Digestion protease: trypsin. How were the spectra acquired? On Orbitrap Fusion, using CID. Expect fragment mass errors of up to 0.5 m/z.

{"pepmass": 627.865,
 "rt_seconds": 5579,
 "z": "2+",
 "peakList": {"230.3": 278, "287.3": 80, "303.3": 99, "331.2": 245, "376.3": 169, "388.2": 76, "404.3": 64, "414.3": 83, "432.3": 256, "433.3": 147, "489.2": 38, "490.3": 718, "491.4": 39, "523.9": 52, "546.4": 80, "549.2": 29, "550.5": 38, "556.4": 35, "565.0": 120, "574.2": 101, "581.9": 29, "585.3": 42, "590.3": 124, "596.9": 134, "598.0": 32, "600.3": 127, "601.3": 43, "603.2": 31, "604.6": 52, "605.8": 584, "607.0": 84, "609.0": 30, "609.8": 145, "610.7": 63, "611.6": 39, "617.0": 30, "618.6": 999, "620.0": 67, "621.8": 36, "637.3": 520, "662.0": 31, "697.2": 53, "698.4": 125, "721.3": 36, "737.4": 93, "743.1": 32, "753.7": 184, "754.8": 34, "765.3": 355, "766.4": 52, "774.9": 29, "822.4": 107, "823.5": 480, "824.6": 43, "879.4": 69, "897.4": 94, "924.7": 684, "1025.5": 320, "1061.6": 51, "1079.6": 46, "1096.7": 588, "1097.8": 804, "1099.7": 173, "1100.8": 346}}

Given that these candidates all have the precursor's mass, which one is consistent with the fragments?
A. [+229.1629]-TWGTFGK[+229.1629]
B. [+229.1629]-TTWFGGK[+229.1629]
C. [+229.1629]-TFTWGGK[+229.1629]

B fits best.

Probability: 99%
Annotation: a1 = 303.3; b1 = 331.2; y1 = 376.3; a2 = 404.3; b2-H2O = 414.3; b2 = 432.3; y2 = 433.3; y3 = 490.3; y3+i = 491.4; a3 = 590.3; b3-H2O = 600.3; b3-H2O+i = 601.3; prec-H2O²⁺ = 618.6; y4 = 637.3; b4 = 765.3; b4+i = 766.4; b5 = 822.4; y5 = 823.5; y5+i = 824.6; b6 = 879.4; y6 = 924.7